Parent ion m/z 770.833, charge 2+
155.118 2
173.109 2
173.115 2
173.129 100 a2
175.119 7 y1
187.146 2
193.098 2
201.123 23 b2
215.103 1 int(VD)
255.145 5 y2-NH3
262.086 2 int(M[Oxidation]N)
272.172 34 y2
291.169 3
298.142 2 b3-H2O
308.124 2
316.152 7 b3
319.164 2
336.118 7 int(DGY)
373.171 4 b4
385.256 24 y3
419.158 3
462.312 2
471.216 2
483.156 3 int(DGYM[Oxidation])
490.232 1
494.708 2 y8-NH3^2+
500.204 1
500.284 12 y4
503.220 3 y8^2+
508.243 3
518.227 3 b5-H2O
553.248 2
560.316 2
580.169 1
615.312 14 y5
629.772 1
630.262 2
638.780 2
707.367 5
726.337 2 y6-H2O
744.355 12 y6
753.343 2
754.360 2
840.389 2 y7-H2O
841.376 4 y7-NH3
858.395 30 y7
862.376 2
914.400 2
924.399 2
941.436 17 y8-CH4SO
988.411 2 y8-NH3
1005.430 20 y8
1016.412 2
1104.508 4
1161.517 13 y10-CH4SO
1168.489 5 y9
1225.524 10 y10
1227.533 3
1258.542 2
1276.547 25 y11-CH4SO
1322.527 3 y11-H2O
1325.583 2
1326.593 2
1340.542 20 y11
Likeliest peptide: TVDGYM[Oxidation]NEDDLPR - near certain, 99%
Formula: C63H97N17O26S; Monoisotopic mass: 1539.6511 Da; Intensity explained: 86%; Bond coverage: 11 of 12; Protein: Cell division cycle-associated protein 7 (CDCA7, Q9BWT1); Residues: 213-225; Organism: Homo sapiens; Order not shown by the fragments: T1-V2

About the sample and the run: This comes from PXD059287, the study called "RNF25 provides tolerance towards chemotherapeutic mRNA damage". The sample was prepared from Homo sapiens. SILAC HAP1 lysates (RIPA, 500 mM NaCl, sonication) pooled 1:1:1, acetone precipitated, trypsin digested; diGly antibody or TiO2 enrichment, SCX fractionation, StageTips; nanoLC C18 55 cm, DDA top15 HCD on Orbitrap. Conditions of this sample: strain: HAP1; material: cells; dose: 5 µM; time: 4 hours; extract: diGly (ubiquitin remnant) peptide enrichment. The protease here was trypsin. Recorded with HCD fragmentation (instrument: Q Exactive Plus).